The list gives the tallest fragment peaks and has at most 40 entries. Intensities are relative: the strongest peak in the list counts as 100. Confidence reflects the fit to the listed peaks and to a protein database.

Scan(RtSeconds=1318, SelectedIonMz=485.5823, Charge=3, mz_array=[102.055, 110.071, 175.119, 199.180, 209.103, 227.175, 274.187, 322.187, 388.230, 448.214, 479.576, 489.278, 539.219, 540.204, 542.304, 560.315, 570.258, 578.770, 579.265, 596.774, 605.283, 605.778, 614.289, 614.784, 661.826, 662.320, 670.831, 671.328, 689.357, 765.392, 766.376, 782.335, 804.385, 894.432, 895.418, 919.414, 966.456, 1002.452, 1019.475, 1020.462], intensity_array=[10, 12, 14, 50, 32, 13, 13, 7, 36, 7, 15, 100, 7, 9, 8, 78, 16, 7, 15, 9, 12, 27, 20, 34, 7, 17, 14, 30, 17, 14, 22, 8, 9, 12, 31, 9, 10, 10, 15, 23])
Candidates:
- LLAHTN[+0.9840]DEATNVR (prob. 0.90)
Modifications: deamidation on N6; Formula: C60H99N19O23; Monoisotopic mass: 1453.7161 Da; Intensity explained: 83%; Cleavages seen: 12 of 12; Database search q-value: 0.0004; Source protein: Condensin complex subunit 1 (dpy-28, Q9U2M1); Measured neutral mass: 1453.725 Da
Annotation: y4 (489.278), y5 (560.315), a2 (199.180), y3 (388.230), y11^2 (614.784), int AH (209.103), b8 (895.418), y12^2 (671.328), y11-H2O^2 (605.778), y9 (1020.462), b7 (766.376), y12-H2O^2 (662.320), y6 (689.357), y10-H2O^2 (570.258), y10^2 (579.265), precursor-H2O^3 (479.576), y1 (175.119), b2 (227.175), y2 (274.187), Imm-H (110.071), Imm-E (102.055), y9-H2O (1002.452), b9 (966.456), y8 (919.414), y7 (804.385), y5-H2O (542.304), b8^2 (448.214), int LAH (322.187)

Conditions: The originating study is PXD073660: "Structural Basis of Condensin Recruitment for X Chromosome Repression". The sample is from Caenorhabditis elegans. Experimental condition: treatment: BS3 cross-linking; dose: 0.5 mM BS3; extract: in-gel trypsin digest of cross-linked bands. Digestion of the proteins employed trypsin. The instrument in this experiment was Orbitrap Ascend.